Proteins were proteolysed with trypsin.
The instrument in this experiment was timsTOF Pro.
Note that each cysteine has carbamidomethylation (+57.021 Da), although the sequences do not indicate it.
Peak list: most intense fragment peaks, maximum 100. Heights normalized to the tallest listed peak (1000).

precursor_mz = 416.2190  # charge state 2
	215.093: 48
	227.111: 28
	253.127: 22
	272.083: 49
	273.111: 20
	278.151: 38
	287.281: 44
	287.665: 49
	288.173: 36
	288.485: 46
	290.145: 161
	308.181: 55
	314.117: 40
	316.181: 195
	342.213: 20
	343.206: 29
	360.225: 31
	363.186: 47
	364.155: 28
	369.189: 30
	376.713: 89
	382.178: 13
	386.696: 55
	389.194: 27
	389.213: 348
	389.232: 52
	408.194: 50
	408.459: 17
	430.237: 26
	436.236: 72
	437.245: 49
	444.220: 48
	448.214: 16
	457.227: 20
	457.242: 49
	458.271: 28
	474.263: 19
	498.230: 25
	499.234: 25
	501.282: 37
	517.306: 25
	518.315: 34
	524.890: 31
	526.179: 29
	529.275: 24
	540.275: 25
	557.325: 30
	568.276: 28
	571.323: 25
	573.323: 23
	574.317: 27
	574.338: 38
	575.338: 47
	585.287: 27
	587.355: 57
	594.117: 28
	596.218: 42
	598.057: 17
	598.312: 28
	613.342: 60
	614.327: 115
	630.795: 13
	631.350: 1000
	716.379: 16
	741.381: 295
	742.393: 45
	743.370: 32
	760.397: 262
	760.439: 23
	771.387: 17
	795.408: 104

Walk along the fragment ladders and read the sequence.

For the precursor at m/z 416.2190 in charge state 2+, the neutral mass is 830.423 Da.

Stepping through the y ions from the C-terminus, beginning from water plus a proton (19.018):
y2 290.145: +271.127 = perhaps D + R (order unknown)
y3 389.213: +99.068 = V
y4 517.306: +128.093 = K
y5 574.338: +57.032 = G
y6 631.350: +57.012 = G
y7 760.397: +129.047 = E
The whole peptide (MH+) lies 71.03 above the last y ion, matching A

Result: AEGGKV<gap 271.127>, incomplete where a mass is shown.

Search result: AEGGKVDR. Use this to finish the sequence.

The gap of 271.127 is DR, calculated 271.128.
The whole peptide comes to 830.425 Da, against 830.423 measured.

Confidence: 0.99
Peak assignments: 287.665 y5²⁺; 290.145 y2; 316.181 y6²⁺; 342.213 GGKV internal; 389.213 y3; 517.306 y4; 574.338 y5; 613.342 y6-H2O; 614.327 y6-NH3; 631.350 y6; 742.393 y7-H2O; 743.370 y7-NH3; 760.397 y7